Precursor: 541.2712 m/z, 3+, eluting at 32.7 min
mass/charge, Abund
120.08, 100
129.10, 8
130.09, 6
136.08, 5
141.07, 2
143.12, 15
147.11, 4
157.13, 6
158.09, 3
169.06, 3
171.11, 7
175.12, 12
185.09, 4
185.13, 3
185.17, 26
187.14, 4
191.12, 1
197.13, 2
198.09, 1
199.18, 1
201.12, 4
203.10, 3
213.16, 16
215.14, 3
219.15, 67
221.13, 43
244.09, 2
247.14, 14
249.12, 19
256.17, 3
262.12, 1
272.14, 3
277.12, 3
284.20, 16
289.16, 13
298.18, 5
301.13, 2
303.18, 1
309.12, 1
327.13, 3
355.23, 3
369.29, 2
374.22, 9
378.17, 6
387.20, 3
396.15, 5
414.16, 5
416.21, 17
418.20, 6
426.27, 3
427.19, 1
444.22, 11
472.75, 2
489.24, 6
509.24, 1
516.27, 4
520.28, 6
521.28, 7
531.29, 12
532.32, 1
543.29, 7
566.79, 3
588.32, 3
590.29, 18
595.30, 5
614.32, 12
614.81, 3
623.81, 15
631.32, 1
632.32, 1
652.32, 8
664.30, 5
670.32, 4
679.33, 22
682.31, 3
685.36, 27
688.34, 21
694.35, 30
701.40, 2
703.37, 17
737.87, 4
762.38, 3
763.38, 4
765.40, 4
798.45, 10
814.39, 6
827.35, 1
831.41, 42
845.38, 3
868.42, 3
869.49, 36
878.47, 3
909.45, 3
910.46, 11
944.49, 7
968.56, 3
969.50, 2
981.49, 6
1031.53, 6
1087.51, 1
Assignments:
y1 +R 175.12
y2 +N 289.16
y3 +E 418.20
y4 +L 531.29
y5 +Y 694.35
y6 +H 831.41
y6²⁺ 416.21
y7 +I 944.49
y7²⁺ 472.75
y8 +S 1031.53
y8²⁺ 516.27
y9²⁺ +T 566.79
y10²⁺ +G 595.30
y11²⁺ +G 623.81
y12²⁺ +E 688.34
y13²⁺ +V 737.87
b2 +FV 247.14
y1-NH3 158.09
y2-NH3 272.14
y6-NH3 814.39
y11-H2O²⁺ 614.81
y12-H2O²⁺ 679.33
a2 219.15
int. SI 201.12
int. EN 244.09
int. HY 301.13
immonium F 120.08
immonium Y 136.08
Best hit: FVEGGTSIHYLENR
ID confidence: firm
Chemical formula: C72H108N20O23
Error: +1.3 ppm
Cleavages seen: 13 of 13
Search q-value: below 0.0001

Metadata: The sample analysed here came from Burkholderia sp. H5.7(2011). The proteins were cleaved with trypsin. The instrument used was Q Exactive.